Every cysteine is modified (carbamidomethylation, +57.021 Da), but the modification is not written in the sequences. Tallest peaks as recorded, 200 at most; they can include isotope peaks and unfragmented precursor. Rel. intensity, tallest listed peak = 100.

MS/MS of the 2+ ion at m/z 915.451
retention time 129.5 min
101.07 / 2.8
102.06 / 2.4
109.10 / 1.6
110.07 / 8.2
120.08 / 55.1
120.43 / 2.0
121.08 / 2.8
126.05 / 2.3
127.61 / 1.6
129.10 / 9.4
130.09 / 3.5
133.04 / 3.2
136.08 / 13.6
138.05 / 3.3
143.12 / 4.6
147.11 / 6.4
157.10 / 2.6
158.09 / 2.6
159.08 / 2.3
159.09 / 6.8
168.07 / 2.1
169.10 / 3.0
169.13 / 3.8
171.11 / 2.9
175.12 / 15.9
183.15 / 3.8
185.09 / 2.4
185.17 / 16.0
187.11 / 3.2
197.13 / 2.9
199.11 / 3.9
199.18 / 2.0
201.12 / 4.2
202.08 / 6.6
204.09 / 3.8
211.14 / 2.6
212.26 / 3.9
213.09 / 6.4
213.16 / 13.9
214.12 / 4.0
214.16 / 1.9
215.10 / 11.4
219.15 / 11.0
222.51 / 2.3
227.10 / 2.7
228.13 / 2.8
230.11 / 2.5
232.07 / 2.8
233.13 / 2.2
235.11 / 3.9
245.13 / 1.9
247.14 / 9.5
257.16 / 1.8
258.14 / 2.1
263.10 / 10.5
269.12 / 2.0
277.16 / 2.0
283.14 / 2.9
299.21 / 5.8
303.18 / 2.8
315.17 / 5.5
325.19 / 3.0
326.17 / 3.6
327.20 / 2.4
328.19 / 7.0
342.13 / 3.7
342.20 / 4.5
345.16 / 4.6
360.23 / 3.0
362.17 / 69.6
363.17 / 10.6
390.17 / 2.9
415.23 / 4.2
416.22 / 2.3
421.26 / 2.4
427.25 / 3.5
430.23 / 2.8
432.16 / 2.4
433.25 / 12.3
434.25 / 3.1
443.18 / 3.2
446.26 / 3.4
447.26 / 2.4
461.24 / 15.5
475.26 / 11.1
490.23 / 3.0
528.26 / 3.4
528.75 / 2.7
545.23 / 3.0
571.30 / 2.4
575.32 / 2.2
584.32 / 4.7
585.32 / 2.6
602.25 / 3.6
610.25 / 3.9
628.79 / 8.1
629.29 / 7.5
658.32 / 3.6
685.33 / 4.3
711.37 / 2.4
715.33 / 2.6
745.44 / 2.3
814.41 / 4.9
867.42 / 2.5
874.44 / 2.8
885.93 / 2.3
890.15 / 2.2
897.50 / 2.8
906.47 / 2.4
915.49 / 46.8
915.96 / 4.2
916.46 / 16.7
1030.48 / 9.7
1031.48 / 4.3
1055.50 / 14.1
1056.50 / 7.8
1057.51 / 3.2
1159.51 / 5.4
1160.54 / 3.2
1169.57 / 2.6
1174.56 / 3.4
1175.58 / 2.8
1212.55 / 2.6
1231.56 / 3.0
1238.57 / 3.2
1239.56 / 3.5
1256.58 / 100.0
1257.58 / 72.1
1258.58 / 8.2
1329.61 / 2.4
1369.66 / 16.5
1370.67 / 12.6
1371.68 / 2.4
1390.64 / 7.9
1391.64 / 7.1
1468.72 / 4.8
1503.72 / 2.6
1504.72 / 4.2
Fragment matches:
  102.06 immonium E
  120.08 immonium F
  121.08 immonium F isotope
  136.08 immonium Y
  158.09 y1-NH3
  175.12 y1
  183.15 internal LP-CO
  185.17 internal VL-CO
  187.11 a2
  199.11 internal PE-CO
  211.14 internal LP
  213.16 internal VL
  214.16 internal VL isotope
  215.10 b2
  219.15 internal FV-CO
  227.10 internal PE
  235.11 internal DF-CO
  247.14 internal FV
  257.16 y2-NH3
  263.10 internal DF
  342.13 internal PED
  360.23 internal FVL
  362.17 b3
  363.17 b3 isotope
  421.26 y3
  433.25 a4
  434.25 a4 isotope
  443.18 internal PEDT
  461.24 b4
  475.26 internal DFVL
  584.32 y4
  585.32 y4 isotope
  628.79 y10++
  629.29 y10++ isotope
  685.33 y11++
  814.41 y6
  1030.48 y8
  1031.48 y8 isotope
  1238.57 y10-H2O
  1239.56 y10-NH3
  1256.58 y10
  1257.58 y10 isotope
  1258.58 y10 2nd isotope
  1369.66 y11
  1370.67 y11 isotope
  1371.68 y11 2nd isotope
  1468.72 y12
Leading candidate: VDFVLPEDTTEYFVR (confidence 0.99)
Modified residues: none | Monoisotopic mass: 1828.8883 Da | Backbone bonds with an ion: 9 of 14 | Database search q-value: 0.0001 | Organism: Mus musculus

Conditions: Sample organism: Mus musculus. Conditions of this sample: genotype: wild type; material: kidney; extract: integral membrane fraction (carbonate-extracted); time: adult. Proteolysis: trypsin.